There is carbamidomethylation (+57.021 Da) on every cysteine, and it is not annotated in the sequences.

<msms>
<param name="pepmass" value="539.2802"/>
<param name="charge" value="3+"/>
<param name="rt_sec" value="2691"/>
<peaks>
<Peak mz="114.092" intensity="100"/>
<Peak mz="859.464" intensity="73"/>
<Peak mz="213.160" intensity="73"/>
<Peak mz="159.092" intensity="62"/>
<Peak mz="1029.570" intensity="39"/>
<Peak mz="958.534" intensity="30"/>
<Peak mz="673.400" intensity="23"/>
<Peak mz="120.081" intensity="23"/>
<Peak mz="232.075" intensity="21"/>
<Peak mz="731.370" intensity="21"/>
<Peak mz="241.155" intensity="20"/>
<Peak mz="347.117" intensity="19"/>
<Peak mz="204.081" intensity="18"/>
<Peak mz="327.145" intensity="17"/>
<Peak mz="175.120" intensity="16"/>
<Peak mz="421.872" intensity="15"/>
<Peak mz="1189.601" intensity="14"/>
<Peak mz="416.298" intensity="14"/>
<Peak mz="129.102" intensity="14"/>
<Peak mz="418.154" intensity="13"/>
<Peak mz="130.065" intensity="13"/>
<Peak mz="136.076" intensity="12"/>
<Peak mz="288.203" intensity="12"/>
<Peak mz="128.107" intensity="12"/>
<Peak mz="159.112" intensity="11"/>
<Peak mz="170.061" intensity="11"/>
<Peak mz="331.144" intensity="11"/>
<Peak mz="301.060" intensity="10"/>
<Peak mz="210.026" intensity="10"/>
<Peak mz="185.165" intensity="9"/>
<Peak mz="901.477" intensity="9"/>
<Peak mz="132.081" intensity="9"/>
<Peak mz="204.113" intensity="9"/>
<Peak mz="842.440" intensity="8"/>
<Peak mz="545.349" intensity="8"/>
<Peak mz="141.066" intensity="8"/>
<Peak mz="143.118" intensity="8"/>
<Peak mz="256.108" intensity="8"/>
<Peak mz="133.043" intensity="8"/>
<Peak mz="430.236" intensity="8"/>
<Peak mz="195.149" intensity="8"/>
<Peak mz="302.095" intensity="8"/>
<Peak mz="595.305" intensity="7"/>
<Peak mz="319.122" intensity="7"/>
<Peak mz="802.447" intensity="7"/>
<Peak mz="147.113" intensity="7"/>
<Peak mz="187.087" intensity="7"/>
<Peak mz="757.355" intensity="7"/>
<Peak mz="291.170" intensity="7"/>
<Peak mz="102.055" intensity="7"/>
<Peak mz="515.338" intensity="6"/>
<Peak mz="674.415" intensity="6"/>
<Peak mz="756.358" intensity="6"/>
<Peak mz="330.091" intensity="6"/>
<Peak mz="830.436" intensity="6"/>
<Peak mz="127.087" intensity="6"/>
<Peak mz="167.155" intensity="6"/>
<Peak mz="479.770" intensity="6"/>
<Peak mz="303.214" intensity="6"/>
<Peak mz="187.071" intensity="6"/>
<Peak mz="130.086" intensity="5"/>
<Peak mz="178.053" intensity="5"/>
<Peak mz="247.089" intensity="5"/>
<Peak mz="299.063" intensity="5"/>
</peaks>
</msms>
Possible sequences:
  [Acetyl]-VVWCAVGEQELRK	near certain, 99%
PTMs: acetylation on the N-terminus; Formula: C71H114N20O21S; Precursor mass error: -0.0 ppm; Intensity explained: 64%; Bonds covered: 10 of 12; Organism: Homo sapiens; Precursor neutral mass: 1614.819 Da
Annotation:
147.113 → y1
303.214 → y2
416.298 → y3
673.400 → y5
802.447 → y6
859.464 → y7
430.236 → y7++
958.534 → y8
479.770 → y8++
1029.570 → y9
1189.601 → y10
595.305 → y10++
241.155 → b2
129.102 → y1-H2O
130.086 → y1-NH3
842.440 → y7-NH3
114.092 → a1
213.160 → a2
187.071 → int. GE
204.081 → int. CA-CO
232.075 → int. CA
319.122 → int. WC-CO
331.144 → int. CAV
347.117 → int. WC
418.154 → int. WCA
102.055 → E immonium
133.043 → C(cam) immonium
159.092 → W immonium

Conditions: Sample species: Homo sapiens. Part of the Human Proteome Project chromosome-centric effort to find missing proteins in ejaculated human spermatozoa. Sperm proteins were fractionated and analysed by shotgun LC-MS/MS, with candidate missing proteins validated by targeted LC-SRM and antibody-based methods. Experimental condition: material: ejaculated spermatozoa. Cleaved with trypsin. Ion dissociation was performed by HCD.